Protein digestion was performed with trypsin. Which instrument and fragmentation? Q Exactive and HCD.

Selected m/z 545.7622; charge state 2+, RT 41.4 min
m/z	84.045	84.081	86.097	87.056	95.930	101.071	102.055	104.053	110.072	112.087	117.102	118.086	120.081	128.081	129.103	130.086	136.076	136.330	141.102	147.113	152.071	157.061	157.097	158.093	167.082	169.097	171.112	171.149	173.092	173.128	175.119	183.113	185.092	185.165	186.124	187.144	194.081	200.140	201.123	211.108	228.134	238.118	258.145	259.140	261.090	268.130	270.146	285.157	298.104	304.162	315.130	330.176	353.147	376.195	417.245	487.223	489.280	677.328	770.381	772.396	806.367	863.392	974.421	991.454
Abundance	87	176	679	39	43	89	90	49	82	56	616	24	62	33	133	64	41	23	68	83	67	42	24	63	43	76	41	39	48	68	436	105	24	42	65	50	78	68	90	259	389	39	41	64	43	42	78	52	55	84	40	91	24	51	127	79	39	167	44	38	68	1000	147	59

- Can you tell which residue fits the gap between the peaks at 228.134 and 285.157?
  The difference is 57.023, which corresponds to glycine (G), residue mass 57.021.

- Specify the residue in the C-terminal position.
  It is arginine (R).

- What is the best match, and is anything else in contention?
  #1 VQGEMEIER (0.99)

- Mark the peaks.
  y7 (863.39) | immonium L/I (86.10) | y1 (175.12) | b2 (228.13) | b2-NH3 (211.11) | y5 (677.33) | y8-NH3 (974.42) | y3 (417.25) | immonium E (102.06) | immonium Q (101.07) | immonium E-H2O (84.05) | y2 (304.16) | y8-H2O++ (487.22) | y6 (806.37) | a2 (200.14) | y1-NH3 (158.09) | y8 (991.45) | immonium R-NH3 (112.09) | b3 (285.16) | immonium M (104.05) | internal EM (261.09) | b3-NH3 (268.13) | internal QGE (315.13)